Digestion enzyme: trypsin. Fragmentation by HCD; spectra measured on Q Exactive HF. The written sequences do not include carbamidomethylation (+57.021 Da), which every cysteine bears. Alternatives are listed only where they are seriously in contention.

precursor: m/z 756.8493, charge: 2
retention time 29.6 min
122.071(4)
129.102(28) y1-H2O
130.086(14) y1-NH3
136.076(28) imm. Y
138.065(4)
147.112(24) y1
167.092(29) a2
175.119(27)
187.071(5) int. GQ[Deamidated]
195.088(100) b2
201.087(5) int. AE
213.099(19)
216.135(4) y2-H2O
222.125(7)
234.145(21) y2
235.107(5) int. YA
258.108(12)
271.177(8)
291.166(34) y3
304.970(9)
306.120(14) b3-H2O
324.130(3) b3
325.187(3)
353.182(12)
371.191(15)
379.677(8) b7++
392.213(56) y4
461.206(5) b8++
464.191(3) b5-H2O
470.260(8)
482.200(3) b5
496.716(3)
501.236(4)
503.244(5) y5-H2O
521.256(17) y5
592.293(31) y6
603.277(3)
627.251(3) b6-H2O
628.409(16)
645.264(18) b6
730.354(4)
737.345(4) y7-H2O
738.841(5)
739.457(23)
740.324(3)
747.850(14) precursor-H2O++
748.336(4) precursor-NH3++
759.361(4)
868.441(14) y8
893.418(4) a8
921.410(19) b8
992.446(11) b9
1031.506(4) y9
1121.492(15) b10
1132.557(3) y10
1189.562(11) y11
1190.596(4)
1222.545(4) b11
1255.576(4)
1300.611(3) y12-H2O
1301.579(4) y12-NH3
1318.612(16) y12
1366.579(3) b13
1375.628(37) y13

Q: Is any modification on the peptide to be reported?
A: Yes. Modification(s): deamidation on Q3.

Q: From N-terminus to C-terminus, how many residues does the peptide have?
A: 14 residues long.

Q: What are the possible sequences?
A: HGQ[Deamidated]GTYLYAETGSK (0.99)

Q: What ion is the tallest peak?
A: m/z 195.088 represents b2, namely the first 2 residues (HG), charge 1+.